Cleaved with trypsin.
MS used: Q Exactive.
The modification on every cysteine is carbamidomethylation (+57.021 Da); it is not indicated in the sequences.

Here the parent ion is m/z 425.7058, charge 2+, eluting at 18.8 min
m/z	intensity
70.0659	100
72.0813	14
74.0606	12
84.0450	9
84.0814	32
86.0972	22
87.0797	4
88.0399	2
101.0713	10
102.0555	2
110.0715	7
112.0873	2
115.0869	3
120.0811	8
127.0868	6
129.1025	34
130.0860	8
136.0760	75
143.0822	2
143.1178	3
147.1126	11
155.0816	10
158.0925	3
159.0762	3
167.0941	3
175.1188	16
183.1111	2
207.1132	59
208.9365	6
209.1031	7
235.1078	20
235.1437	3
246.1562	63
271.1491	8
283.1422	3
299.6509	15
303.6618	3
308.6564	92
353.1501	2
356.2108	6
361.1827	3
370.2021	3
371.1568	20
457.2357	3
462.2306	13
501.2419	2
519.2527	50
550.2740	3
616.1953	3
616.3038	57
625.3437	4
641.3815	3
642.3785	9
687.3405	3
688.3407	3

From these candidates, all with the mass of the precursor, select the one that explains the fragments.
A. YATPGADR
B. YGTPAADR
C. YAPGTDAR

It's C: YAPGTDAR. Totals of matched b and y ions: 6 for A, 3 for B and 9 for C.

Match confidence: 0.99
Fragment assignments: [(70.0659, "Imm-P"), (74.0606, "Imm-T"), (88.0399, "Imm-D"), (112.0873, "Imm-R-NH3"), (127.0868, "internal PG-CO"), (136.0760, "Imm-Y"), (155.0816, "internal PG"), (158.0925, "y1-NH3"), (159.0762, "internal GT"), (175.1188, "y1"), (207.1132, "a2"), (235.1078, "b2"), (246.1562, "y2"), (299.6509, "y6-H2O^2+"), (308.6564, "y6^2+"), (361.1827, "y3"), (371.1568, "internal PGTD"), (462.2306, "y4"), (501.2419, "y5-H2O"), (519.2527, "y5"), (616.3038, "y6"), (687.3405, "y7")]